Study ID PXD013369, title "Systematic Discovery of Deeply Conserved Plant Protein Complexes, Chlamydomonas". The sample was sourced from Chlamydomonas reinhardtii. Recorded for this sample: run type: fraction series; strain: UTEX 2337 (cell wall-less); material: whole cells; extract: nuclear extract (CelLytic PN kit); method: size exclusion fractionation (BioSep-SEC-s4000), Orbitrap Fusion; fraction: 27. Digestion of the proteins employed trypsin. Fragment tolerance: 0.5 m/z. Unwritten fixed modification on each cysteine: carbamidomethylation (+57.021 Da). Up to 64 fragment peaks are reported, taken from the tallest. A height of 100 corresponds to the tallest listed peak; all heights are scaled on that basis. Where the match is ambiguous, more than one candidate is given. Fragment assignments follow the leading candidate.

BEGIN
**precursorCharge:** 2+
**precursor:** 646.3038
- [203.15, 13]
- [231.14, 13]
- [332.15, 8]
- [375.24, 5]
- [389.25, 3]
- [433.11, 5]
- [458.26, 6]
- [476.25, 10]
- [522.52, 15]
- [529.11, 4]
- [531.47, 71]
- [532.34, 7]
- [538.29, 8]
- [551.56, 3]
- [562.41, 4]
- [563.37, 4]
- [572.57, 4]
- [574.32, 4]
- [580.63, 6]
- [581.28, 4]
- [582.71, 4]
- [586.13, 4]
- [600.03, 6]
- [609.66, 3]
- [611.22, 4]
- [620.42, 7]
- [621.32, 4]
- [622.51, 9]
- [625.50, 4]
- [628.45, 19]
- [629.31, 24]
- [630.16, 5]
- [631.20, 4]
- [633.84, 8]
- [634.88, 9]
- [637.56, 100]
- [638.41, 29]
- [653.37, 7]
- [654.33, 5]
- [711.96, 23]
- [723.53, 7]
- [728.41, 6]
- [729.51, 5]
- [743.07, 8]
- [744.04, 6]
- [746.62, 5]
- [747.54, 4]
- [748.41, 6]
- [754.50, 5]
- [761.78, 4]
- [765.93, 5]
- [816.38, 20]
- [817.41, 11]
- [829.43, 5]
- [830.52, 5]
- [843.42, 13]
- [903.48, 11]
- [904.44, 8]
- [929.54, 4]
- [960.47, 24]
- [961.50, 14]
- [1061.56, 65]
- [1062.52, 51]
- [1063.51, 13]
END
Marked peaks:
- 375.24: y3
- 538.29: y4
- 653.37: y5
- 816.38: y6
- 903.48: y7
- 960.47: y8
- 1061.56: y9
- 531.47: y9 2+
- 231.14: b2
- 332.15: b3
- 389.25: b4
- 476.25: b5
- 458.26: b5-H2O
- 203.15: a2
- 637.56: p-H2O 2+
- 817.41: y6 iso1
- 961.50: y8 iso1
- 1062.52: y9 iso1
Proposed sequence: MVTGSYDYTVR
Confidence: 99%
PTMs: none
Chemical formula: C56H86N14O19S
Theoretical neutral mass: 1290.5914 Da
Error: +1.2 ppm
From protein: Uncharacterized protein (CHLRE_04g217750v5, A0A2K3DTD7)
Position in protein: 324-334
Taxon: Chlamydomonas reinhardtii
Neutral mass: 1290.593 Da
Order not fixed by the main ion series: M1-V2, T9-R11